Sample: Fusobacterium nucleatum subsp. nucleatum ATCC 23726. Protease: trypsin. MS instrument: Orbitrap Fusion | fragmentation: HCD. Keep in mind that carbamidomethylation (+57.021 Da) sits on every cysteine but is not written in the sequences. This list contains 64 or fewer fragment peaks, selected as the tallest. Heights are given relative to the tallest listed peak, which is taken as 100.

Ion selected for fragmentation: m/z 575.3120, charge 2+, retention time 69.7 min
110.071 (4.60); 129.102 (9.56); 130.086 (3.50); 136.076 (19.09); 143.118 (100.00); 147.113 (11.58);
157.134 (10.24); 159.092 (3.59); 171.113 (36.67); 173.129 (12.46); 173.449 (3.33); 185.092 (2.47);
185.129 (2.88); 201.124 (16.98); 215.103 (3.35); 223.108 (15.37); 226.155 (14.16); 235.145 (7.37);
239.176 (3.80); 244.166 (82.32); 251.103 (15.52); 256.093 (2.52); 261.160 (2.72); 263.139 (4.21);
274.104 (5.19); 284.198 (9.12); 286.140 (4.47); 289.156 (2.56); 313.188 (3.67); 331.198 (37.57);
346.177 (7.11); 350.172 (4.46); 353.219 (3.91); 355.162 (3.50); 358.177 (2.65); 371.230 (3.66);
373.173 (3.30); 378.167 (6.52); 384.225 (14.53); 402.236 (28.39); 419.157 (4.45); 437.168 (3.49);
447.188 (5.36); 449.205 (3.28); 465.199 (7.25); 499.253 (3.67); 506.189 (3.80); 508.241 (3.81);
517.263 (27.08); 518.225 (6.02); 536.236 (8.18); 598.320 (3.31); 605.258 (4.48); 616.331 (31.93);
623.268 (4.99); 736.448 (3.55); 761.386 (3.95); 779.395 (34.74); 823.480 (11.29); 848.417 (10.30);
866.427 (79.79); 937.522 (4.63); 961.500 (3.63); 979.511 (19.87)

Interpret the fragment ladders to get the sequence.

Taking the precursor at m/z 575.3120 with its charge of 2+, we get a neutral mass of 1148.609 Da.

y ions, from the C-terminus, starting at water plus a proton (19.018):
y1 147.113: +128.095 = K
y2 244.166: +97.053 = P
y3 331.198: +87.032 = S
y4 402.236: +71.038 = A
y5 517.263: +115.027 = D
y6 616.331: +99.068 = V
y7 779.395: +163.064 = Y
y8 866.427: +87.032 = S
y9 979.511: +113.084 = L/I
Delta (MH+ - last y): 170.11 = possibly A + V, or G + L/I (order not shown)

From a start of one proton (1.007), the b ions read from the N-terminal end:
b2 171.113: +170.106 = possibly A + V, or G + L/I (order not shown)
b3 284.198: +113.085 = L/I
b4 371.230: +87.032 = S

Putting the steps together: [170.106 Da]LSYVDASPK. This is not a full sequence. Leu and Ile weigh the same, so both are written L.

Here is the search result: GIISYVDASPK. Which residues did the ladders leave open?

- GI: calculated 170.106, observed 170.106
Its calculated mass is 1148.608 Da, and the precursor gives 1148.609.

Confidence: very strong, 99%
Peak identities: 129.10 -> y1-H2O, 130.09 -> y1-NH3, 136.08 -> imm(Y), 143.12 -> a2, 147.11 -> y1, 171.11 -> b2, 173.13 -> internal IS-CO, 185.09 -> internal SP, 201.12 -> internal IS, 215.10 -> internal VD, 223.11 -> internal SY-CO, 226.16 -> y2-H2O, 235.15 -> internal YV-CO, 244.17 -> y2, 251.10 -> internal SY, 256.09 -> internal DAS-H2O, 263.14 -> internal YV, 274.10 -> internal DAS, 284.20 -> b3, 286.14 -> internal VDA, 313.19 -> y3-H2O, 331.20 -> y3, 350.17 -> internal SYV, 353.22 -> b4-H2O, 371.23 -> b4, 373.17 -> internal VDAS, 378.17 -> internal YVD, 384.23 -> y4-H2O, 402.24 -> y4, 449.21 -> internal YVDA, 465.20 -> internal SYVD, 499.25 -> y5-H2O, 517.26 -> y5, 598.32 -> y6-H2O, 616.33 -> y6, 761.39 -> y7-H2O, 779.40 -> y7, 848.42 -> y8-H2O, 866.43 -> y8, 961.50 -> y9-H2O, 979.51 -> y9